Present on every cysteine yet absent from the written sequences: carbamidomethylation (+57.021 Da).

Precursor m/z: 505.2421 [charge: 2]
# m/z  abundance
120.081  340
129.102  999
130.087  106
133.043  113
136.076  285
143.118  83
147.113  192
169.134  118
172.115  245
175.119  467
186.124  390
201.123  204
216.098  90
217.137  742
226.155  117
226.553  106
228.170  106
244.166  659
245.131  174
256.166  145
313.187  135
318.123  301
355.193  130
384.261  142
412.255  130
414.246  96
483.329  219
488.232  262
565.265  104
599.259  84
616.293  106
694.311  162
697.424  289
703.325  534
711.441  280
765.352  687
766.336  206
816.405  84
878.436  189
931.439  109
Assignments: {"immonium F": 120.081, "y1+": 175.119, "a2+": 217.137, "b2+": 245.131, "y5+": 694.311, "y6+": 765.352, "y7+": 878.436}
Plausible peptides:
1. MLAEQFDR (0.99)
Modified residues: none; Molecular formula: C43H68N12O14S; Calculated mass: 1008.4699 Da; Residues the ladder does not order: E4-D7
Likely interfering peptide: VKGVVVDISQDEPK, 3+, precursor 504.95. Ions: y1+ 147.113, b2+ 228.170, y2+ 244.166, b4+ 384.261, b5+ 483.329, y4+ 488.232, y5+ 616.293, b7+ 697.424, y6+ 703.325, y7+ 816.405, y8+ 931.439

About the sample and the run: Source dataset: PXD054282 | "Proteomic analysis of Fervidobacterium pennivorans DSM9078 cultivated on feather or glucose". The sample under study is from Fervidobacterium pennivorans DSM 9078. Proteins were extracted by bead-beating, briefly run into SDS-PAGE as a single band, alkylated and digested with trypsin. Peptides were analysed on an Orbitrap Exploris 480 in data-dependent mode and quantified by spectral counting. Recorded for this sample: strain: DSM 9078; genome: CP003260. enzyme=trypsin. Source instrument: Orbitrap Exploris 480.